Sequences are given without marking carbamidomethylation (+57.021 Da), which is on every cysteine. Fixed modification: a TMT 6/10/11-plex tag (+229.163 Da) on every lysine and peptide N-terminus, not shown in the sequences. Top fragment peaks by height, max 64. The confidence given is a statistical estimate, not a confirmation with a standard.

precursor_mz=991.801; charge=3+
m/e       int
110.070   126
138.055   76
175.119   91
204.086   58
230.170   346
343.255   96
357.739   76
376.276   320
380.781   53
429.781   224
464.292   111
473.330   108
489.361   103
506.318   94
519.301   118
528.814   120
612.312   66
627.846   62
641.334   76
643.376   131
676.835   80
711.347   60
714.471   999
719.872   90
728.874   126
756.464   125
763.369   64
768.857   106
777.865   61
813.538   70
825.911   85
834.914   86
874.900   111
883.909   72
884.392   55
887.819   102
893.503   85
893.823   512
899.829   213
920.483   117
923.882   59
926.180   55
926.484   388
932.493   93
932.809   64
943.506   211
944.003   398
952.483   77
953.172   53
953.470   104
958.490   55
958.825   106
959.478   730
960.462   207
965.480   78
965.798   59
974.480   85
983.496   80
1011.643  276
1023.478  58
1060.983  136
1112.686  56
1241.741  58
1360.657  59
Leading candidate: KRDS[Phospho]ES[Phospho]ESDET[Phospho]PTVPQLK [50%] or KRDS[Phospho]ES[Phospho]ES[Phospho]DETPTVPQLK [45%]
Too few site-determining ions to place the modification firmly.
Source protein: H/ACA ribonucleoprotein complex subunit DKC1 (Dkc1, Q9ESX5); Position in protein: 448-465; Species: Mus musculus; Neutral mass: 2972.381 Da
Marked peaks (best match): 714.471 y4, 230.170 intact tag, 376.276 y1, 1011.643 y7, 429.781 b3++, 528.814 b5-H3PO4++, 464.292 b4-H3PO4++, 489.361 y2, 506.318 y7++, 676.835 b7-H3PO4++, 357.739 y4++, 813.538 y5, 612.312 b6-H3PO4++, 777.865 b9-H3PO4++

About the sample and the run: The material is from Mus musculus. Liver lysed in 8 M urea, reduced, alkylated and trypsin-digested. Peptides TMT-labelled and pooled, fractionated by high-pH reverse-phase HPLC into 12 fractions, IMAC phosphopeptide enrichment, then LC-MS/MS on a Q Exactive Plus. Sample conditions: material: liver; extract: phosphopeptides (IMAC enrichment). Digest: trypsin. Precursors were fragmented using HCD; instrument: Q Exactive Plus.